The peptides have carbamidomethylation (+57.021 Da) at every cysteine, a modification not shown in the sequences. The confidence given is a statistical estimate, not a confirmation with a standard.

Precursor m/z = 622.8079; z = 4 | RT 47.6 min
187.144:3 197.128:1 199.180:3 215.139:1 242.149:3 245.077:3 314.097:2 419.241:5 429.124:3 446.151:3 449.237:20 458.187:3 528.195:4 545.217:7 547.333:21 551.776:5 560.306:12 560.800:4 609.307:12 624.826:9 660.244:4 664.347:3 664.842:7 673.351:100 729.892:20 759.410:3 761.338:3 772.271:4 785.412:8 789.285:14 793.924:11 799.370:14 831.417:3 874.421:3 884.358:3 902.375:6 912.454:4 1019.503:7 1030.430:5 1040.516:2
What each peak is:
- 547.333: y4
- 759.410: y6 +PD
- 560.306: y9^2+ +GFR
- 624.826: y10^2+ +E
- 673.351: y11^2+ +P
- 449.237: y11^3+
- 729.892: y12^2+ +L
- 793.924: y13^2+ +Q
- 446.151: b4
- 545.217: b5 +V
- 660.244: b6 +D
- 789.285: b7 +E
- 902.375: b8 +L
- 1030.430: b9 +Q
- 664.347: y11-H2O^2+
- 664.842: y11-NH3^2+
- 785.412: y13-NH3^2+
- 314.097: b3-H2O
- 429.124: b4-NH3
- 528.195: b5-NH3
- 884.358: b8-H2O
- 242.149: internal-LQ
- 245.077: internal-DE
- 458.187: internal-ENVD
Peptide call: N[Deamidated]SENVDELQLPEGFRPDFRPK
Reliability: 85%
Other possibilities: NSEN[Deamidated]VDELQLPEGFRPDFRPK, probability 15%
Modified residues: deamidation on N1
Calculated mass: 2487.2030 Da
Mass error: -0.2 ppm
Source protein: E3 ubiquitin-protein ligase UBR2 (UBR2, Q8IWV8)
Location: 1274-1294
Measured neutral mass: 2487.202 Da

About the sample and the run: Sample origin: Homo sapiens. Proteins were digested with trypsin. Tandem mass spectra were obtained by HCD.